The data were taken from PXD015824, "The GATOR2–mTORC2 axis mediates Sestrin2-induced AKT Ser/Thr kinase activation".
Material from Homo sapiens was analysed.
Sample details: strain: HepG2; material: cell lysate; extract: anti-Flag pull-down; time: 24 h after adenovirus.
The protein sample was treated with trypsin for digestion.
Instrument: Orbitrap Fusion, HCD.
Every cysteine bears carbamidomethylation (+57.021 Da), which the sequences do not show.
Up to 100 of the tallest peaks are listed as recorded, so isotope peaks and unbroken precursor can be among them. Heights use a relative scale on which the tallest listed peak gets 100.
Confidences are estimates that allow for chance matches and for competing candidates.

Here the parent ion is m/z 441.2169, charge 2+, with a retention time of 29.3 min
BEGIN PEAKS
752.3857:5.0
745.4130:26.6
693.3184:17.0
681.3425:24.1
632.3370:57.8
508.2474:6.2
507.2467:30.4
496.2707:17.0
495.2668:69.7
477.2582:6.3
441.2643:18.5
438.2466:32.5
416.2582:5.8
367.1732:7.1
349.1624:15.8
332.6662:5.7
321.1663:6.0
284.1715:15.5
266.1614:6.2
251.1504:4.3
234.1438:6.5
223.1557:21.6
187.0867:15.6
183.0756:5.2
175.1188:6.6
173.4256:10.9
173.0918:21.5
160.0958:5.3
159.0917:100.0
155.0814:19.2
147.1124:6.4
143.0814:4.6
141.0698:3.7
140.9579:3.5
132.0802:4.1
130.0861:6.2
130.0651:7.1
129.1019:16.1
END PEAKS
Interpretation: EAWGPGHK (prob. 99%)
PTMs: none
Molecular formula: C40H56N12O11
Calculated mass: 880.4192 Da
Matched intensity: 58%
Bond coverage: 6 of 7
Species: Homo sapiens
Neutral mass: 880.419 Da
Fragment annotation: [(129.10, "y1-H2O"), (130.09, "y1-NH3"), (147.11, "y1"), (155.08, "internal GP"), (159.09, "immonium W"), (160.10, "immonium W 13C"), (173.09, "a2"), (183.08, "b2-H2O"), (266.16, "y2-H2O"), (284.17, "y2"), (332.67, "y6-NH3²⁺"), (349.16, "internal GPGH"), (438.25, "y4"), (495.27, "y5"), (496.27, "y5 13C"), (681.34, "y6"), (752.39, "y7")]